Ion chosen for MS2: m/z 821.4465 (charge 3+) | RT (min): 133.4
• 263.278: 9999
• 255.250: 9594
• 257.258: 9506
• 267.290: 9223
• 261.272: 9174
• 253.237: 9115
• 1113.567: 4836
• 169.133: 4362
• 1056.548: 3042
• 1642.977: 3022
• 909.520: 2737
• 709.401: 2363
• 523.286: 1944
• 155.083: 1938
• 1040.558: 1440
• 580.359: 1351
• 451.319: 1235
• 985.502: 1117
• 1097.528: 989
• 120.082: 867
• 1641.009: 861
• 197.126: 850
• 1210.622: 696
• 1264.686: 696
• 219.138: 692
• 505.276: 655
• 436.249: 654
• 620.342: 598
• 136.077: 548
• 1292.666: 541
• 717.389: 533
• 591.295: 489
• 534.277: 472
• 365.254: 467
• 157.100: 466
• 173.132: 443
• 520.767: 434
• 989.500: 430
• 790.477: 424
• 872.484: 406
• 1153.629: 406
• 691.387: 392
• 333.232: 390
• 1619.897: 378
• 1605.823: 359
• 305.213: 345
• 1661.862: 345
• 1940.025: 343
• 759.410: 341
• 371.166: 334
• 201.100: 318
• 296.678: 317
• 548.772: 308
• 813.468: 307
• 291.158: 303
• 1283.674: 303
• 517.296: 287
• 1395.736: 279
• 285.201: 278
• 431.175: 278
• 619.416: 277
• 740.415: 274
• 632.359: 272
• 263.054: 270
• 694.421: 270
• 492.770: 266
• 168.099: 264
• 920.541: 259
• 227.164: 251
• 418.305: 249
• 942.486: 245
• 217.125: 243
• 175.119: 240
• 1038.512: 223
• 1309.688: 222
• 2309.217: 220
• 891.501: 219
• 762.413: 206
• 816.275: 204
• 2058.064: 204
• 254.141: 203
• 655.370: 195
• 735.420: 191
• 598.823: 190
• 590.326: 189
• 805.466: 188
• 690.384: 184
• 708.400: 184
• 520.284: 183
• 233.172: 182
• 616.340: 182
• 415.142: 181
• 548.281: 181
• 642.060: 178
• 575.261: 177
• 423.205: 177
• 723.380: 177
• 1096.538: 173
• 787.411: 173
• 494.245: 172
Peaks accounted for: 305.213 -> tag ion, 436.249 -> b_1, 451.319 -> y_1, 505.276 -> b_2-H2O, 523.286 -> b_2, 580.359 -> y_2, 620.342 -> b_3, 691.387 -> y_3-H2O, 709.401 -> y_3, 717.389 -> b_4, 805.466 -> y_4-NH3, 891.501 -> y_5-H2O, 909.520 -> y_5, 985.502 -> b_7, 1040.558 -> y_6, 1056.548 -> b_8, 1096.538 -> b_9-NH3, 1113.567 -> b_9, 1153.629 -> y_7, 1210.622 -> b_10, 1292.666 -> b_11-NH3, 1309.688 -> b_11, 1940.025 -> y_16
Ranked matches: {"(+304.21)-MSPPPGNAGPVIMSLEEK(+304.21)": "99%"}
Mods: a TMTpro tag on the N-terminus and a TMTpro tag on K18
Formula: C96[13C]14H182N22[15N]4O32S2
Theoretical neutral mass: 2461.3206 Da
Mass error: -1.2 ppm
Intensity explained: 23%
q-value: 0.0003
Neutral mass: 2461.318 Da
Residues the ladder does not order: P5-N7, S14-L15

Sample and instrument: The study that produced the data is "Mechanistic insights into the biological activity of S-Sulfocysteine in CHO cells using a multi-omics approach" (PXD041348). This sample is of Cricetulus griseus origin. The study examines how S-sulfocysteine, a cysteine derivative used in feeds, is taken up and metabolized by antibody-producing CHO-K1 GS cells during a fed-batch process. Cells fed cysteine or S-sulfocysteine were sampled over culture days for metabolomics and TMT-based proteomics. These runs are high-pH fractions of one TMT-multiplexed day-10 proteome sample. The sample: run type: fraction series; strain: CHO-K1 GS; material: cells; extract: tryptic peptides, high pH reversed-phase fraction; fraction: fraction 3. The peptides result from digestion with trypsin. MS/MS acquired on timsTOF Pro.